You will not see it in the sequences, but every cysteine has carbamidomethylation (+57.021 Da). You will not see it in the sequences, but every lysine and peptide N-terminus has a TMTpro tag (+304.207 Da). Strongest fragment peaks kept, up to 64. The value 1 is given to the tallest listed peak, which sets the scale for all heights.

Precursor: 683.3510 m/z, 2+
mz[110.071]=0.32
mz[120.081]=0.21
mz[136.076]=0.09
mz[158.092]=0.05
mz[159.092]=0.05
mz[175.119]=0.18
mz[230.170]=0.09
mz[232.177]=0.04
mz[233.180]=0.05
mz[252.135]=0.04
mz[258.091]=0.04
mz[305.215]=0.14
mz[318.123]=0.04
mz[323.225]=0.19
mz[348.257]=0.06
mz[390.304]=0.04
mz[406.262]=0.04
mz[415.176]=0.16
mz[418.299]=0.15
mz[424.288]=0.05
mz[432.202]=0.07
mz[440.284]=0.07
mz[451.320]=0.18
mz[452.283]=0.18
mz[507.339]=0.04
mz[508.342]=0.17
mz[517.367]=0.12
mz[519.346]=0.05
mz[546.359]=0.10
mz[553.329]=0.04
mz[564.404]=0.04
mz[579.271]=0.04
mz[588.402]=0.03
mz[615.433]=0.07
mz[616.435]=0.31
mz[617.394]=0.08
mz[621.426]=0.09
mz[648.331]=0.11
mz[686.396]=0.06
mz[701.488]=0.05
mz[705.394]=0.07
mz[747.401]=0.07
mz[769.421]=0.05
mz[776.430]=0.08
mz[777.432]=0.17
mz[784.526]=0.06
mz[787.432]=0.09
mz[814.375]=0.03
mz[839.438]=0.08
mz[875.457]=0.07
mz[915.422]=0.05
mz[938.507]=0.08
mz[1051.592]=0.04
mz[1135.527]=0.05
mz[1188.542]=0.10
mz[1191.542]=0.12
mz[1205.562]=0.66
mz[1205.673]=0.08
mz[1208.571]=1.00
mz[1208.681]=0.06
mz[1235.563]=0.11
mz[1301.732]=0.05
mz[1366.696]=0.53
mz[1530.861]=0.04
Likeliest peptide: FTFSFPCR
Confidence in the match: leaning
Other candidates: nothing close
Neutral mass: 1364.687 Da
Peak labels: imm. F 120.081, y1-NH3 158.092, y1 175.119, tag ion 305.215, y2-NH3 318.123, y3-NH3 415.176, a1 424.288, y3 432.202, b1 452.283, b2 553.329, y4 579.271, b4-H2O 769.421, b4 787.432

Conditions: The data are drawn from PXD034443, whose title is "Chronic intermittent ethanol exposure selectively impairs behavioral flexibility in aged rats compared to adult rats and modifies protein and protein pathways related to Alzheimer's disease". The origin of the sample is Rattus norvegicus. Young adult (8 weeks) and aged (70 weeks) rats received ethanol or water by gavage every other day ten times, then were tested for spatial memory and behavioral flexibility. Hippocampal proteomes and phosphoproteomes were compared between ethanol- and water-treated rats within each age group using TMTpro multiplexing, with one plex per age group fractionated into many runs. Recorded for this sample: material: hippocampus; time: aged (70 weeks old at start); tmt mix: ethanol gavage and water gavage rats; fraction: 21. Proteolytic enzyme: trypsin. Instrument for these spectra: Q Exactive HF.